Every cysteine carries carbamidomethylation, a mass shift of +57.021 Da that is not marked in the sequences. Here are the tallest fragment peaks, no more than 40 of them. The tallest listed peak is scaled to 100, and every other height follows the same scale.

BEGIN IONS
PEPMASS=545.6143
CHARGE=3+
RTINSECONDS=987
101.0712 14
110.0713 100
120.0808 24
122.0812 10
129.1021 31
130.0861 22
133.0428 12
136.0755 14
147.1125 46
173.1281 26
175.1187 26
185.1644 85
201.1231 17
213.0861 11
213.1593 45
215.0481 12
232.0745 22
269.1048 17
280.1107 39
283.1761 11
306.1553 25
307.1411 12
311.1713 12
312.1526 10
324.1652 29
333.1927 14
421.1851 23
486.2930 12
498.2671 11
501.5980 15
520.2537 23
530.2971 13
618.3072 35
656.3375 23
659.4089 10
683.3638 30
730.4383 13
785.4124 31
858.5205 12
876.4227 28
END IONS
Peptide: SVHPGGVFVHPSGTEK
Probability: 0.60
Alternatives: something unlisted (0.40)
Precursor neutral mass: 1633.821 Da
Identified fragments:
147.1125: y(1) +K
618.3072: y(6)
656.3375: y(13)++
324.1652: b(3) +SVH
129.1021: y(1)-H2O
130.0861: y(1)-NH3
306.1553: b(3)-H2O
311.1713: internal PGGV
110.0713: Imm-H
120.0808: Imm-F

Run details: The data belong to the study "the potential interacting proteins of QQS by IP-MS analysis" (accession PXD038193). The sample was taken from Arabidopsis thaliana. Sample details: material: anthers; time: flower stage 12-15; genotype: QQS overexpression (35S:QQS-GFP); extract: anti-GFP immunoprecipitation. Protease: trypsin. Note that the data were acquired on LTQ with HCD fragmentation.